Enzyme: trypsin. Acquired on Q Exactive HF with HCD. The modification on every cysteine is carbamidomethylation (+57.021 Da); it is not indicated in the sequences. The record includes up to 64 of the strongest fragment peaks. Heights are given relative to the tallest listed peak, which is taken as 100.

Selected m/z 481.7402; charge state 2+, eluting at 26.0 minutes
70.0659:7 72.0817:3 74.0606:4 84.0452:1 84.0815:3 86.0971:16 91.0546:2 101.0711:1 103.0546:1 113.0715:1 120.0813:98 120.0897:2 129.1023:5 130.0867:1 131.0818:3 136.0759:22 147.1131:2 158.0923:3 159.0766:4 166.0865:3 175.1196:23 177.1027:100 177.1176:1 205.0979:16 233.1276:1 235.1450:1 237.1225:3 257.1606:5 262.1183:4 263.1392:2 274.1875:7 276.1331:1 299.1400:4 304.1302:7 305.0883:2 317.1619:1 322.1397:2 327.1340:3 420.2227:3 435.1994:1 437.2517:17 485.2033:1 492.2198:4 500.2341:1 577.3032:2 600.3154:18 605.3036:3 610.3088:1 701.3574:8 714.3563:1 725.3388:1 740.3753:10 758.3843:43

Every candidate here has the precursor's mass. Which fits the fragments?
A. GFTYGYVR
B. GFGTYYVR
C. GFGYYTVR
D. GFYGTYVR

GFGTYYVR, option B.

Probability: 0.99
Peak labels: 175.12: y1+; 274.19: y2+; 437.25: y3+; 600.32: y4+; 701.36: y5+; 758.38: y6+; 205.10: b2+; 262.12: b3+; 158.09: y1-NH3+; 257.16: y2-NH3+; 420.22: y3-NH3+; 740.38: y6-H2O+; 177.10: a2+; 131.08: internal GT-CO; 159.08: internal GT; 235.15: internal YV-CO; 263.14: internal YV; 299.14: internal YY-CO; 304.13: internal GTY-H2O; 322.14: internal GTY; 327.13: internal YY; 485.20: internal GTYY; 72.08: imm(V); 74.06: imm(T); 120.08: imm(F); 136.08: imm(Y)